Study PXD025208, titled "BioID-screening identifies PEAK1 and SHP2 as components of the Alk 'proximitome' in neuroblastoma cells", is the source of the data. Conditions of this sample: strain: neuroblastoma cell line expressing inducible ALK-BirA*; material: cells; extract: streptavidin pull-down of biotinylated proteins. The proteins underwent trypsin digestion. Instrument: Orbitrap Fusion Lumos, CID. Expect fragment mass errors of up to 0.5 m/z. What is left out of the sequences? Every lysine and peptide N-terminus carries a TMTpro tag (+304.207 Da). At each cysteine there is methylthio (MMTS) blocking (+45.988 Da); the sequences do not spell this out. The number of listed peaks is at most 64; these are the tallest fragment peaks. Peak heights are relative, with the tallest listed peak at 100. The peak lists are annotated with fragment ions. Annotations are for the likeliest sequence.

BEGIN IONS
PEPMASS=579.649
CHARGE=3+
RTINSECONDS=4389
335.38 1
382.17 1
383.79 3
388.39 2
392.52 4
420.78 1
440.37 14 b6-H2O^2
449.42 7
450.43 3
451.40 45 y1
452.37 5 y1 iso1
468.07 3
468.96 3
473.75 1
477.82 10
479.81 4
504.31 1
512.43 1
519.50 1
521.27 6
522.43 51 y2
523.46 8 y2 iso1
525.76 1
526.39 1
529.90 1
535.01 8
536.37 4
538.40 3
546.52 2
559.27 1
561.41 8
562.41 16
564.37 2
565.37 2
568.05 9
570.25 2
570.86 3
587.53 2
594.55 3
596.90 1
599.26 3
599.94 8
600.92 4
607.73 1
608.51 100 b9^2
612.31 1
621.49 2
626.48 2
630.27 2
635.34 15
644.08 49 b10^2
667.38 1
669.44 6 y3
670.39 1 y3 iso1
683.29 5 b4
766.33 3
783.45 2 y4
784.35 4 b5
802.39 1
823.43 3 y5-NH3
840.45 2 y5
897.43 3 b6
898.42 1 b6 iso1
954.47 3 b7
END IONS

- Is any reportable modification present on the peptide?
  No, there is none to report.

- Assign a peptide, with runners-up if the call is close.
  GCTATLGNFAK - 99%